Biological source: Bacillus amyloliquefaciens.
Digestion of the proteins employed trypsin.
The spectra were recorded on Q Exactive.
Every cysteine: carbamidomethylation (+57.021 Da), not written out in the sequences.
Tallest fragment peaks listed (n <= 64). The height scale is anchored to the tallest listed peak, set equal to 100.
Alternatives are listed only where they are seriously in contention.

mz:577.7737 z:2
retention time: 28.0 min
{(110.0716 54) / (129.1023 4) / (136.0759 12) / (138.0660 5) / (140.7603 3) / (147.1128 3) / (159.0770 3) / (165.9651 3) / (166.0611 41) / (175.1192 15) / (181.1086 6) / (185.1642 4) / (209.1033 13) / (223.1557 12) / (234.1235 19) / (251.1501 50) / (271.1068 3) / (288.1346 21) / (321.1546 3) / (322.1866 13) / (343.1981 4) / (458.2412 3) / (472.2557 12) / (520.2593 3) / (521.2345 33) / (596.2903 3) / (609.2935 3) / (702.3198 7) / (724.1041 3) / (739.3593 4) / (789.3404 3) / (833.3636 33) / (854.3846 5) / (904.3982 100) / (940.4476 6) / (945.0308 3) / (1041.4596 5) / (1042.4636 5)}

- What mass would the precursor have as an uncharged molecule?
  1153.533 Da. Working: subtract the proton mass 1.00728 from the m/z, then multiply by 2.

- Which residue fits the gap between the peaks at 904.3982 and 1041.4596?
  Subtraction gives 137.0614, which matches the residue mass of histidine (H) (137.0589).

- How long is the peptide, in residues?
  A total of 9 residues.

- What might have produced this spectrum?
  IHAMNSYYR
P(correct): 99%

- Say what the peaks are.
  imm. H: 110.0716
imm. Y: 136.0759
y1: 175.1192
int HA-CO: 181.1086
int HA: 209.1033
a2: 223.1557
b2: 251.1501
y2-NH3: 321.1546
b3: 322.1866
y8²⁺: 521.2345
y5: 702.3198
y6: 833.3636
y7: 904.3982
y8: 1041.4596
y8 13C: 1042.4636

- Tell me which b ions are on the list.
  b2 and b3.